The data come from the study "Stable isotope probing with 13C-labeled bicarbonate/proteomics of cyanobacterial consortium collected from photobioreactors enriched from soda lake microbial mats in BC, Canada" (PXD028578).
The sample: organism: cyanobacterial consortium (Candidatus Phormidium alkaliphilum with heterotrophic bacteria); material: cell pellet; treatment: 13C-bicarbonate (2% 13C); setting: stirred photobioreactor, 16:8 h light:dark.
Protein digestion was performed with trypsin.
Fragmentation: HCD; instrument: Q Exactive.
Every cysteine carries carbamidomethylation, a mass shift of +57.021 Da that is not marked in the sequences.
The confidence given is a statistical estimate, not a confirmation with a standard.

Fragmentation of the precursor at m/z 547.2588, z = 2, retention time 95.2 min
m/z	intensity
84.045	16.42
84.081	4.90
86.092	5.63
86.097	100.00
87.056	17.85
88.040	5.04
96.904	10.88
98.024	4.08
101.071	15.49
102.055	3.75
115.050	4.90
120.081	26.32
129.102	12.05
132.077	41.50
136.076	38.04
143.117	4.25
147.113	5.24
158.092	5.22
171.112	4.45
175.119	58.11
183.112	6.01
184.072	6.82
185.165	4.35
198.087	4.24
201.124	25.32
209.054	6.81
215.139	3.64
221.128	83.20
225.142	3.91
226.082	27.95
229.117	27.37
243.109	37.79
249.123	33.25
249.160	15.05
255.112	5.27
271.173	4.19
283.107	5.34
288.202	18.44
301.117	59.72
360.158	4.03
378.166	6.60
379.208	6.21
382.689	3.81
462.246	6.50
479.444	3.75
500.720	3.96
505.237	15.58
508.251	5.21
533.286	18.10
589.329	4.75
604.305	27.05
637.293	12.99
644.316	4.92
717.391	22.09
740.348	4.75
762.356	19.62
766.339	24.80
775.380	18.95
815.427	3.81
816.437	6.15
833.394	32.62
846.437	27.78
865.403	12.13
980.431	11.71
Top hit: LDVEEEGFR
Confidence in the match: 0.99
PTMs: none
Elemental formula: C47H72N12O18
Calculated monoisotopic mass: 1092.5088 Da
Mass error: -5.2 ppm
Share of listed intensity explained: 32%
Order not fixed by the main ion series: G7-F8
Peaks accounted for: immonium E-H2O at 84.05; immonium L/I at 86.10; immonium D at 88.04; immonium E at 102.06; immonium F at 120.08; y1-NH3+ at 158.09; y1+ at 175.12; a2+ at 201.12; b2+ at 229.12; y3+ at 379.21; y4+ at 508.25; y5+ at 637.29; y6+ at 766.34; y7+ at 865.40; y8+ at 980.43